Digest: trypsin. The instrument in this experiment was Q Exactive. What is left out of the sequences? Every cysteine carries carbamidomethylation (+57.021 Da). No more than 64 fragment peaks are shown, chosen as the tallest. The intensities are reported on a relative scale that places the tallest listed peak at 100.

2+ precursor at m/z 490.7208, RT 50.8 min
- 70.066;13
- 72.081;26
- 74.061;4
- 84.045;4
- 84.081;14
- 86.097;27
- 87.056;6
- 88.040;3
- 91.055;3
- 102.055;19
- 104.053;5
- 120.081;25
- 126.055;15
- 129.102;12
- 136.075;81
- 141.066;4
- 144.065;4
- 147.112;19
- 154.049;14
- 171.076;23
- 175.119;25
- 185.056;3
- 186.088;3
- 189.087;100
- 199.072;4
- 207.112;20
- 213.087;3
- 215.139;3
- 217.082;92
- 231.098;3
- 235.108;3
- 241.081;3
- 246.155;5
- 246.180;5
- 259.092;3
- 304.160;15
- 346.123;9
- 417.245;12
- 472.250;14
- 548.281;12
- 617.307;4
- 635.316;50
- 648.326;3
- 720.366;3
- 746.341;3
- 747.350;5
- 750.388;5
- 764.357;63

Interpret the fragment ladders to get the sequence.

Given a precursor m/z of 490.7208 and a charge of 2+, the neutral mass equals 979.427 Da.

y series, C-terminal end first, starting from the mass of water plus a proton (19.018):
y1 175.119: +156.101 = R
y2 304.160: +129.041 = E
y3 417.245: +113.085 = L/I
y4 548.281: +131.036 = M
y5 635.316: +87.035 = S
y6 764.357: +129.041 = E
What is left from the last y ion to MH+: 216.08 = perhaps D + T, or E + S (order unknown)

Here is the b series, read from the N-terminus and starting from a proton (1.007):
b2 217.082: +216.075 = perhaps D + T, or E + S (order unknown)
b3 346.123: +129.041 = E

Reading, N- to C-terminus: [216.075]ESMLER (unresolved stretches are given as masses). Leu and Ile weigh the same, so both are written L.

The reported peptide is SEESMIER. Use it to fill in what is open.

216.075 = SE (calculated 216.075)
Calculated mass 979.428 Da; observed 979.427 Da.

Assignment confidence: 99%
Peak identities: 84.045 is immonium E-H2O; 86.097 is immonium L/I; 102.055 is immonium E; 104.053 is immonium M; 175.119 is y1+; 189.087 is a2+; 199.072 is b2-H2O+; 217.082 is b2+; 231.098 is int EE-CO; 241.081 is int EE-H2O; 259.092 is int EE; 304.160 is y2+; 346.123 is b3+; 417.245 is y3+; 548.281 is y4+; 617.307 is y5-H2O+; 635.316 is y5+; 746.341 is y6-H2O+; 764.357 is y6+